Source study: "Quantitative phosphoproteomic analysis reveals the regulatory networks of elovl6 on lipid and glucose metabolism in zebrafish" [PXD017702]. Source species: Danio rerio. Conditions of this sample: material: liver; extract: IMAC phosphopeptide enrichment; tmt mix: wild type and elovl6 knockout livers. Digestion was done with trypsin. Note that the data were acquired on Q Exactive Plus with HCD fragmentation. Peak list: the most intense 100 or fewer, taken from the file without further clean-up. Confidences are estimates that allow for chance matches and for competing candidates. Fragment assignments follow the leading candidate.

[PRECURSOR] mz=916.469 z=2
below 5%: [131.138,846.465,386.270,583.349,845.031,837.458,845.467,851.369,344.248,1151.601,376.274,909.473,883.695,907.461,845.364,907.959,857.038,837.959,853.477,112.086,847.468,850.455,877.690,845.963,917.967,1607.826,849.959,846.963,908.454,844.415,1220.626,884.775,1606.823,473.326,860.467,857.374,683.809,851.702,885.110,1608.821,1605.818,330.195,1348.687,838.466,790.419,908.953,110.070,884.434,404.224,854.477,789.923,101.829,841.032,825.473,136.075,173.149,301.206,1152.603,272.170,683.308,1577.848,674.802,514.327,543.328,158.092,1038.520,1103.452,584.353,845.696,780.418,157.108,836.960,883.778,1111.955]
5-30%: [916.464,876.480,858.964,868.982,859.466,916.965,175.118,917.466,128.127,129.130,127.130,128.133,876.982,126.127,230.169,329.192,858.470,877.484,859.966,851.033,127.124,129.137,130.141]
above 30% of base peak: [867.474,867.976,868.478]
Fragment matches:
175.118	y1 +R
404.224	y3 +TQ
909.473	y7
1038.520	y8 +E
1151.601	y9 +L
386.270	b1 +(tmt)-R
514.327	b2 +Q
157.108	y1-H2O
158.092	y1-NH3
790.419	y6-H2O
1220.626	y10-H3PO4
1348.687	y11-H3PO4
583.349	b3-H3PO4
825.473	b5-H3PO4
780.418	b11-H3PO4++
867.474	prec-H3PO4++
907.461	prec-H2O++
916.464	prec++
112.086	R-NH3 immonium
136.075	Y immonium
230.169	tag ion
126.127	reporter
127.124	reporter
127.130	reporter
128.127	reporter
128.133	reporter
129.130	reporter
129.137	reporter
130.141	reporter
131.138	reporter
584.353	b3-H3PO4 isotope
867.976	prec-H3PO4++ isotope
868.478	prec-H3PO4++ 2nd isotope
868.982	prec-H3PO4++ 3rd isotope
907.959	prec-H2O++ isotope
908.454	prec-H2O++ 2nd isotope
908.953	prec-H2O++ 3rd isotope
916.965	prec++ isotope
917.466	prec++ 2nd isotope
917.967	prec++ 3rd isotope
1152.603	y9 isotope
Peptide: (tmt)-RQS(ph)LETQYLTQR 99%
Modifications: a TMT 6/10/11-plex tag on the N-terminus and phosphorylation on S3; Molecular formula: C72[13C]4H128N22[15N]O27P; Monoisotopic mass: 1830.9192 Da; Matched intensity: 68%; Bonds covered: 7 of 11; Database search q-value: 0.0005; Neutral mass: 1830.923 Da